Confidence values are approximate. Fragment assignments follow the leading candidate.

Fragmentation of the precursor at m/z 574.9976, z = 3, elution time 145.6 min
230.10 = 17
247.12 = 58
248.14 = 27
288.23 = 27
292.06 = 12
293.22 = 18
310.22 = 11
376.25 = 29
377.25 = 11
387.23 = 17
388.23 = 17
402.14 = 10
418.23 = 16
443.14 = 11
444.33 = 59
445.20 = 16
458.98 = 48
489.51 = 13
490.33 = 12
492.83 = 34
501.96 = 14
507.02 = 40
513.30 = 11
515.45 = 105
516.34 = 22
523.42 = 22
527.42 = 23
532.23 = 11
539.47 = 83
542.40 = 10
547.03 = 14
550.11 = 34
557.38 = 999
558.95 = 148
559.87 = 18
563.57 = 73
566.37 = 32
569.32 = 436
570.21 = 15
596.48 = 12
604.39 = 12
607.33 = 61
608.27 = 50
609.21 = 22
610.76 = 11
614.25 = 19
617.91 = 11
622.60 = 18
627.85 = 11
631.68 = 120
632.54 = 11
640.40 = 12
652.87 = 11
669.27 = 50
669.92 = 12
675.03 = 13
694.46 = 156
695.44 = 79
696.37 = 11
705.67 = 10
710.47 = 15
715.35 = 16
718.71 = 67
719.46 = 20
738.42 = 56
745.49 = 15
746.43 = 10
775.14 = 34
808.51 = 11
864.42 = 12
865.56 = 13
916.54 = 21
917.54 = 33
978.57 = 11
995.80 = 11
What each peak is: y2 288.23, y4 444.33, y5 607.33, y6 694.46, b3 527.42, b7 916.54, b7++ 458.98, b8++ 515.45, b9++ 558.95, b12++ 718.71, b13++ 775.14, b10-H2O++ 631.68, parent-H2O+++ 569.32, y4 isotope 445.20, y6 isotope 695.44
What it could be:
- [+229.1629]-AILSMNGLSYGVIR: 0.99
Modified residues: a TMT 6/10/11-plex tag on the N-terminus
Formula: C74[13C]4H132N19[15N]O21S
Explained intensity: 39%
Cleavages seen: 7 of 13
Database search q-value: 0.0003
Observed mass: 1721.971 Da
Residues the ladder does not order: A1-L3, S4-G7, G11-V12

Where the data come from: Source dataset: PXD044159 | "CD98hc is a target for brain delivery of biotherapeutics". In terms of species, the sample is from Homo sapiens. Peptides were produced with trypsin as the protease. Instrument: Orbitrap Fusion; fragmentation: CID. Low-resolution MS/MS; allow 0.5 m/z on fragment masses.